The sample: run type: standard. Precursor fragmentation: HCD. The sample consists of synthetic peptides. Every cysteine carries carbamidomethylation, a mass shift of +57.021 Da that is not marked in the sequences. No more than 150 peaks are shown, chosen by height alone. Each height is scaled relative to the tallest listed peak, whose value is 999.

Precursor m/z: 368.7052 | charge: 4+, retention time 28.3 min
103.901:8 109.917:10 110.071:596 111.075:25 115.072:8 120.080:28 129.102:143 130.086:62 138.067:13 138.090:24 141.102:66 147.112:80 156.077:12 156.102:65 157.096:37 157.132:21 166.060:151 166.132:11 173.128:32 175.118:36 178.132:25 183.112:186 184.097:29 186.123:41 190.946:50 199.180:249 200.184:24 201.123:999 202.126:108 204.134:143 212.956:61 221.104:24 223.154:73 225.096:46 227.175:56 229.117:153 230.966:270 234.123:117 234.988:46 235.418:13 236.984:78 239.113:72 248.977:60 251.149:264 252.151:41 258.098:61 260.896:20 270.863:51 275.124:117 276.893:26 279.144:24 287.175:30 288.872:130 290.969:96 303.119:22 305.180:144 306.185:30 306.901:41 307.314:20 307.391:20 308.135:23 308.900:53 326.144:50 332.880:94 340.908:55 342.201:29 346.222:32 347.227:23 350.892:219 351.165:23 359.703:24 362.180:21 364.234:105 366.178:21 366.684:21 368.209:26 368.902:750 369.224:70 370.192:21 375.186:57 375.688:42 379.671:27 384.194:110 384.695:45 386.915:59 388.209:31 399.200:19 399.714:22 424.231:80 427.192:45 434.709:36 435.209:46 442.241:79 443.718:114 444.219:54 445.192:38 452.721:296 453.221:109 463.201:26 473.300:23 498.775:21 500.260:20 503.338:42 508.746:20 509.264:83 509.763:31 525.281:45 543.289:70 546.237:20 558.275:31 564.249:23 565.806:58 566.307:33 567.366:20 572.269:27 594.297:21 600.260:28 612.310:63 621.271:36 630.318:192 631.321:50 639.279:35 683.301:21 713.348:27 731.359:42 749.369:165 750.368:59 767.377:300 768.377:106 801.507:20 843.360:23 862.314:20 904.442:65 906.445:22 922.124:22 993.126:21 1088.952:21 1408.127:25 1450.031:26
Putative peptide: LDLIIHHSTHTGK
Certainty: 0.99
Could also be: none found
Modified residues: none
Formula: C65H106N20O19
Mass error: -1.8 ppm
Cleavages seen: 11 of 12
Precursor neutral mass: 1470.792 Da
Stretches of unproven order: L1-D2
Fragment assignments: 110.071 [imm. H], 111.075 [imm. H isotope], 129.102 [y1-H2O], 130.086 [y1-NH3], 147.112 [y1], 186.123 [y2-H2O], 199.180 [internal LI-CO], 200.184 [internal LI-CO isotope], 201.123 [a2], 202.126 [a2 isotope], 204.134 [y2], 221.104 [internal TH-H2O], 223.154 [internal IH-CO], 225.096 [internal HS], 227.175 [internal LI], 229.117 [b2], 239.113 [internal TH], 251.149 [internal IH], 252.151 [internal IH isotope], 275.124 [internal HH], 287.175 [y3-H2O], 305.180 [y3], 306.185 [y3 isotope], 308.135 [internal HST-H2O], 326.144 [internal HST], 342.201 [b3], 364.234 [internal IIH], 375.186 [y7-H2O 2+], 375.688 [y7-H2O 2+ isotope], 384.194 [y7 2+], 384.695 [y7 2+ isotope], 388.209 [internal IHH], 424.231 [y4-H2O], 427.192 [internal STHT], 442.241 [y4], 443.718 [y8-H2O 2+], 444.219 [y8-H2O 2+ isotope], 452.721 [y8 2+], 453.221 [y8 2+ isotope], 463.201 [internal HHST], 500.260 [y9-H2O 2+], 509.264 [y9 2+], 509.763 [y9 2+ isotope], 525.281 [y5-H2O], 543.289 [y5], 565.806 [y10 2+], 566.307 [y10 2+ isotope], 612.310 [y6-H2O], 630.318 [y6], 631.321 [y6 isotope], 749.369 [y7-H2O], 750.368 [y7-H2O isotope], 767.377 [y7], 768.377 [y7 isotope], 904.442 [y8]